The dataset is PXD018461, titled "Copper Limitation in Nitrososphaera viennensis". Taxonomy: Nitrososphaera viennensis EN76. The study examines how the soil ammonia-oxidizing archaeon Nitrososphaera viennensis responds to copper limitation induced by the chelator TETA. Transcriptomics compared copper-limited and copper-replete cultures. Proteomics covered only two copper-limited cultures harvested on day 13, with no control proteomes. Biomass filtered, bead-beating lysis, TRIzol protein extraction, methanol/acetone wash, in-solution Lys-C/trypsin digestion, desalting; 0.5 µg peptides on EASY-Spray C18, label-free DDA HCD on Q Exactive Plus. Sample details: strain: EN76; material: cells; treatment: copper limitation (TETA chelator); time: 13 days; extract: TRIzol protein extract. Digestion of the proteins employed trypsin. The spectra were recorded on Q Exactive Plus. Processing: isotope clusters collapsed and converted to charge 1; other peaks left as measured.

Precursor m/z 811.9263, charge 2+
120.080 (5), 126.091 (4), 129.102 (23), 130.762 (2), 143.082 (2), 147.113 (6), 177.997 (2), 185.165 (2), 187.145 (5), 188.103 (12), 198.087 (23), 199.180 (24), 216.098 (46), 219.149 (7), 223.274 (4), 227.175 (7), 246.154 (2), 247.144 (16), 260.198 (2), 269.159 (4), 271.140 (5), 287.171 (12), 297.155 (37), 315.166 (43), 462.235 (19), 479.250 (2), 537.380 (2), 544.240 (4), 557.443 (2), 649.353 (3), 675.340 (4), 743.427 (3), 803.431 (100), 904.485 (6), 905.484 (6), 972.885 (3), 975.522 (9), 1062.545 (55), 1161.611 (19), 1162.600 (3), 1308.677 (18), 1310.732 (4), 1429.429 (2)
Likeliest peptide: NTVFVSATPGPYELK (almost certain, 99%)
Modifications: none
Elemental formula: C75H115N17O23
Calculated mass: 1621.8352 Da
Cleavages seen: 10 of 14
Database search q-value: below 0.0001
Peak assignments:
120.080  immonium F
129.102  y1-H2O
147.113  y1
188.103  a2
198.087  b2-H2O
216.098  b2
219.149  internal VF-CO
247.144  internal VF
260.198  y2
287.171  a3
297.155  b3-H2O
315.166  b3
462.235  b4
479.250  y9-H2O^2
544.240  internal PGPYE
649.353  y5
803.431  y7
904.485  y8
905.484  y8 isotope
975.522  y9
1062.545  y10
1161.611  y11
1308.677  y12